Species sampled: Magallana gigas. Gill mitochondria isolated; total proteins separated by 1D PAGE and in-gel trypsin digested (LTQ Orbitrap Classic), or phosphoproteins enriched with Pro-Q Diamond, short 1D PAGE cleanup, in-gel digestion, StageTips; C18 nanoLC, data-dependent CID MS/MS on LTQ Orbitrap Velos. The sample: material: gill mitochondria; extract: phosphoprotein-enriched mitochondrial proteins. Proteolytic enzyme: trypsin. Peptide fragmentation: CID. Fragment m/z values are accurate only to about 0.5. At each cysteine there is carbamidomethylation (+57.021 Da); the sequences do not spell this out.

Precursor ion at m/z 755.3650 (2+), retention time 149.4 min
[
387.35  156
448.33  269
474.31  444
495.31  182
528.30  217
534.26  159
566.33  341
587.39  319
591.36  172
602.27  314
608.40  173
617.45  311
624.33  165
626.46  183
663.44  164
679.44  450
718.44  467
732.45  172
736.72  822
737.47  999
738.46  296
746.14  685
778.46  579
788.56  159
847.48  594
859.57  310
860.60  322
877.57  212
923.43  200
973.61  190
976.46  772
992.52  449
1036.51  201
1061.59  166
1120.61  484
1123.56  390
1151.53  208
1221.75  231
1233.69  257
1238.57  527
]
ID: TGLDFEEMLDIAR
Certainty: 50%
Other possibilities: TGIDFEEMLDIAR [50%]
Mass alone cannot separate the I and L versions.
Measured neutral mass: 1508.715 Da
Peak annotations, taking the likeliest candidate: 976.46: y8, 746.14: prec-H2O 2+, 847.48: y7, 1238.57: y10, 718.44: y6, 474.31: y4, 1123.56: y9, 587.39: y5, 1151.53: b10, 1036.51: b9, 923.43: b8, 663.44: b6, 534.26: b5, 387.35: b4